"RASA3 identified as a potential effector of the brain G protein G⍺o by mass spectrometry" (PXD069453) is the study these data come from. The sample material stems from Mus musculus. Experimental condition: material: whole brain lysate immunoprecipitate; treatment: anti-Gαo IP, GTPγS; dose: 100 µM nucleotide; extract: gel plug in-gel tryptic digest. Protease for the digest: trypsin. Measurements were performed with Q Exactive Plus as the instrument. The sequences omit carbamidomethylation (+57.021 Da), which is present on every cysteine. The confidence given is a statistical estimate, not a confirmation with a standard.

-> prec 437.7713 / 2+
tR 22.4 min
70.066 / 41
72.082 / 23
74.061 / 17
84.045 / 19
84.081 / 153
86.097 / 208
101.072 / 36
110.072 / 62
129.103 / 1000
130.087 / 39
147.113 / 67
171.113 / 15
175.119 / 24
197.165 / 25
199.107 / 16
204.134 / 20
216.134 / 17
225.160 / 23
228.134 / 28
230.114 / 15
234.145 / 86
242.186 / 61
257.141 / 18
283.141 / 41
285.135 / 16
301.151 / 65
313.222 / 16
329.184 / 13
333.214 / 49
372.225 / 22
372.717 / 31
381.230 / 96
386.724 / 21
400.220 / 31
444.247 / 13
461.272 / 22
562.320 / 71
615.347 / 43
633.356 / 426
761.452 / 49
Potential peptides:
  LKATQVSK - highly likely, 90%
Calculated mass: 873.5284 Da; Share of listed intensity explained: 92%; Neutral mass: 873.528 Da; Residues whose order the peaks leave open: none
Matched peaks: y1+ +K (147.113), y2+ +S (234.145), y3+ +V (333.214), y4+ +Q (461.272), y5+ +T (562.320), y6+ +A (633.356), y7+ +K (761.452), y7++ (381.230), b2+ +LK (242.186), b3+ +A (313.222), y1-H2O+ (129.103), y1-NH3+ (130.087), y2-H2O+ (216.134), y4-NH3+ (444.247), y6-H2O+ (615.347), y7-H2O++ (372.225), y7-NH3++ (372.717), b2-NH3+ (225.160), QV internal (228.134), TQ internal (230.114), ATQ-H2O internal (283.141), ATQ internal (301.151), TQV internal (329.184), ATQV internal (400.220), Imm-V (72.082), Imm-T (74.061), Imm-Q-NH3 (84.045), Imm-K-NH3 (84.081), Imm-L/I (86.097), Imm-Q (101.072)